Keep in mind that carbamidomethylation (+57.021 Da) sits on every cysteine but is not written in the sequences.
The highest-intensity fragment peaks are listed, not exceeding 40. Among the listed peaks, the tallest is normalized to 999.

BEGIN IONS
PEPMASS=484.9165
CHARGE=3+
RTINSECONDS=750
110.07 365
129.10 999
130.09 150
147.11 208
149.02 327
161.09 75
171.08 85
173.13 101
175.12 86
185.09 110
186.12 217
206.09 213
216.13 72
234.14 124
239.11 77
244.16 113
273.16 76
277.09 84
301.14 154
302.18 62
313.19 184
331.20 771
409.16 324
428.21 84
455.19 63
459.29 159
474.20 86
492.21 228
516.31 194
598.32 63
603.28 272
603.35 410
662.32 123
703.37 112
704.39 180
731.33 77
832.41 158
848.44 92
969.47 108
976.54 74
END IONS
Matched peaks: 147.11 is y1 | 234.14 is y2 | 331.20 is y3 | 459.29 is y4 | 516.31 is y5 | 603.35 is y6 | 302.18 is y6++ | 704.39 is y7 | 848.44 is y9 | 492.21 is b4 | 662.32 is b6 | 129.10 is y1-H2O | 130.09 is y1-NH3 | 216.13 is y2-H2O | 313.19 is y3-H2O | 428.21 is b4-CH4SO | 474.20 is b4-H2O | 598.32 is b6-CH4SO | 731.33 is b7-H2O | 185.09 is int PS | 186.12 is int GK | 273.16 is int SGK | 277.09 is int M(+15.99)E
Best hit: KM(+15.99)ESLGSTSGKPSK
Est. probability: 0.99
Chemical formula: C59H105N17O23S | Monoisotopic mass: 1451.7290 Da | Intensity explained: 64% | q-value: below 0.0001 | Protein: Peptidyl-prolyl cis-trans isomerase (Q26565) | Species: Schistosoma mansoni | Precursor neutral mass: 1451.728 Da

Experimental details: organism=Schistosoma mansoni. Conditions of this sample: material: male head; time: adult, 45 days after mouse infection; sex: male. The protease here was trypsin.